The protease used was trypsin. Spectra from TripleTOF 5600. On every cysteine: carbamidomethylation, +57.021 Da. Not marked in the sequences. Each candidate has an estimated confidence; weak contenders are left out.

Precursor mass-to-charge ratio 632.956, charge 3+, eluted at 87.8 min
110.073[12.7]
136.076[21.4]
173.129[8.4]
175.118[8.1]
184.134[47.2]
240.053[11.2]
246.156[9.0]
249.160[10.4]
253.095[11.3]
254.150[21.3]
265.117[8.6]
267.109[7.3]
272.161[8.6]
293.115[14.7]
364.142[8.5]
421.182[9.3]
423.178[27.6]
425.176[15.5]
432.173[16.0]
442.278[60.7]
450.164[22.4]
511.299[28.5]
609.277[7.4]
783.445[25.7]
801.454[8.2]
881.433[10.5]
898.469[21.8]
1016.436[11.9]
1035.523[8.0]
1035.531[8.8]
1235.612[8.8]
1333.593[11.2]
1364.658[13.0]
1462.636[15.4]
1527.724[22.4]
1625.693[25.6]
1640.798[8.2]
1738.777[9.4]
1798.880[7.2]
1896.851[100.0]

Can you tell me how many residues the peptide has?
Residues: 17.

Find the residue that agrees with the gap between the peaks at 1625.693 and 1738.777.
The difference is 113.084, which corresponds to leucine or isoleucine (L/I), residue mass 113.084.

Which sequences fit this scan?
ASLYEAEHDGSKS(ph)PVAR
Estimated confidence: almost certain
Competing matches: none found

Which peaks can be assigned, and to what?
precursor+ 1896.851 | y4+ 442.278 | y5-H3PO4+ 511.299 | y8-H3PO4+ 783.445 | y14+ 1625.693 | y14-H3PO4+ 1527.724 | y9-H3PO4+ 898.469 | imm Y 136.076 | b3-H2O+ 254.150 | y13+ 1462.636 | int YE 293.115 | y13-H3PO4+ 1364.658 | imm H 110.073 | b9+ 1016.436 | int HD 253.095 | y12+ 1333.593 | y8+ 881.433 | y15+ 1738.777 | y2+ 246.156 | y12-H3PO4+ 1235.612 | y10-H3PO4+ 1035.531 | int YE-CO 265.117 | b3+ 272.161 | y15-H3PO4+ 1640.798 | y1+ 175.118 | y5+ 609.277 | int EH 267.109

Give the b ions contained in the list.
b3 and b9.

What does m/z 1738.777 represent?
m/z 1738.777 represents y15+, namely the last 15 residues (LYEAEHDGSKSPVAR), charge 1+.